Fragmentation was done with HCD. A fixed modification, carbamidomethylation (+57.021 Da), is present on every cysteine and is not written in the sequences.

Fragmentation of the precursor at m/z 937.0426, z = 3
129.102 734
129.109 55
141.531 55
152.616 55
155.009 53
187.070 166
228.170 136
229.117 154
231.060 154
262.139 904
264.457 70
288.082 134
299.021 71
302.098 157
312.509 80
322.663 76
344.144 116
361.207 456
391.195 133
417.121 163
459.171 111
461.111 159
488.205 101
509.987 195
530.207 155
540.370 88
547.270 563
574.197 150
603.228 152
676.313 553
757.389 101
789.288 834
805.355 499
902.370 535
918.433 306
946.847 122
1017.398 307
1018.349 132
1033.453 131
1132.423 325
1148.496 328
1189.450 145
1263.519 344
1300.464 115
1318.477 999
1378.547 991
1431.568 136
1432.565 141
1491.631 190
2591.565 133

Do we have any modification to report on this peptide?
No, there is none to report.

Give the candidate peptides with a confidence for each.
KEDDDGEIDDGEIDDDDLEEGEVKD 99%

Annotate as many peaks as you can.
187.070 (internal GE), 228.170 (internal VK), 229.117 (internal ID), 231.060 (internal DD), 262.139 (y2), 288.082 (internal DDG), 302.098 (internal DGE), 344.144 (internal IDD), 361.207 (y3), 417.121 (internal DDGE), 459.171 (internal IDDD), 461.111 (internal DDDD), 547.270 (y5), 603.228 (b5), 676.313 (y6), 789.288 (b7), 805.355 (y7), 902.370 (b8), 918.433 (y8), 1017.398 (b9), 1132.423 (b10), 1148.496 (y10), 1189.450 (b11), 1263.519 (y11), 1318.477 (b12), 1378.547 (y12), 1431.568 (b13), 1432.565 (b13+i), 1491.631 (y13)

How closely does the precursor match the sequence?
Computed m/z 937.0441, giving -1.6 ppm error.